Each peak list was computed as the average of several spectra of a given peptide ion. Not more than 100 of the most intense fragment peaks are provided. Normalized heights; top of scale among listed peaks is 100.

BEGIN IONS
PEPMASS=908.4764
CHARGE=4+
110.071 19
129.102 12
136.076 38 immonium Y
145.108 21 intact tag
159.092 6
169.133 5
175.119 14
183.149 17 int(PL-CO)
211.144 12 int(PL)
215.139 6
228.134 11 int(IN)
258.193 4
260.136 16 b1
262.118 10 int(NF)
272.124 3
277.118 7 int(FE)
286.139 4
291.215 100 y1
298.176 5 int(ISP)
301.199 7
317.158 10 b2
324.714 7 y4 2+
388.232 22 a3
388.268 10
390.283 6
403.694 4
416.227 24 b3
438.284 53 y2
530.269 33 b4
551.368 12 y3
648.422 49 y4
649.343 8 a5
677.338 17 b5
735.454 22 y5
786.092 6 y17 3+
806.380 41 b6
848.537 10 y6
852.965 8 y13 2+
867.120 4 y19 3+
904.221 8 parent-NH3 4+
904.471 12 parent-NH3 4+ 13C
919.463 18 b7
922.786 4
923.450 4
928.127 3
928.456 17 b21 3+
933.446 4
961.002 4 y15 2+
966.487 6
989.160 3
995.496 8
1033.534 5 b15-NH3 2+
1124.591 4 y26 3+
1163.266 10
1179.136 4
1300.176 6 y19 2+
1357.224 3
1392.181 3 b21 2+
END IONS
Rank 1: (itraq4)-DGVNFEIINEYK(itraq4)TDRPLNTC(cam)DISPLFK(itraq4) [high]
Mods: an iTRAQ 4-plex tag on the N-terminus, an iTRAQ 4-plex tag on K12, carbamidomethylation on C20 and an iTRAQ 4-plex tag on K27 | Formula: C154[13C]9H256N39[15N]3O49S | Monoisotopic mass: 3629.8765 Da | Intensity explained: 81% | Bond coverage: 17 of 26

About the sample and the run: Organism of origin: Plasmodium falciparum. Ions fragmented via HCD.